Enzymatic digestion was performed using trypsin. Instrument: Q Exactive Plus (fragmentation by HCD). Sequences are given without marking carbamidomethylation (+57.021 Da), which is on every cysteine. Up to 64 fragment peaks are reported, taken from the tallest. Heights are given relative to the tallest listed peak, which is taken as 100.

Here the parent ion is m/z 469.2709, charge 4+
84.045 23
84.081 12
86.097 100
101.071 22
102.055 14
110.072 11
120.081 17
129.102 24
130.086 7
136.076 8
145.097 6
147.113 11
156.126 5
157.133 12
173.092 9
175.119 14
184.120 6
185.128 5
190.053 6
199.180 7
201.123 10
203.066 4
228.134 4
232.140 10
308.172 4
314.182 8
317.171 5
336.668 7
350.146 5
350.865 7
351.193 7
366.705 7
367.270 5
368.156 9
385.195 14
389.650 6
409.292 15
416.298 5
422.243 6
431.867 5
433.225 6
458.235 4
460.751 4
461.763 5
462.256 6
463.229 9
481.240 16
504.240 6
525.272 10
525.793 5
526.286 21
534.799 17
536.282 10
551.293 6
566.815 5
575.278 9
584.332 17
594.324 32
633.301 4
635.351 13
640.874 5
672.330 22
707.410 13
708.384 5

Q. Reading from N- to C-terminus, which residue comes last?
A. Arginine, i.e. R.

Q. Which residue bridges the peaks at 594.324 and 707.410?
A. The difference is 113.086, which corresponds to leucine or isoleucine (L/I), residue mass 113.084.

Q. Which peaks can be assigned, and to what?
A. y1 = 175.119; y2 = 232.140; y4 = 458.235; y7^2+ = 422.243; y8^3+ = 314.182; y9^2+ = 534.799; y10^2+ = 584.332; y11^2+ = 640.874; b3 = 368.156; b4 = 481.240; b5 = 594.324; b6 = 707.410; b10^2+ = 566.815; y8-H2O^2+ = 461.763; y8-NH3^2+ = 462.256; y9-H2O^2+ = 525.793; y9-NH3^2+ = 526.286; b3-H2O = 350.146; b4-H2O = 463.229; a1 = 102.055; int(VQ) = 228.134; immonium E-H2O = 84.045; immonium K-NH3 = 84.081; immonium L/I = 86.097; immonium Q = 101.071; immonium H = 110.072

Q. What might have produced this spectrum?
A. {"(+42.01)-SHTILLVQPTKRPEGR": "99%"}
Likely also present: GIHVEVPPAEAER, 3+, precursor 468.58. Ions: b3 = 308.172; y4 = 504.240; b5 = 536.282; y5 = 575.278; b6 = 635.351; y6 = 672.330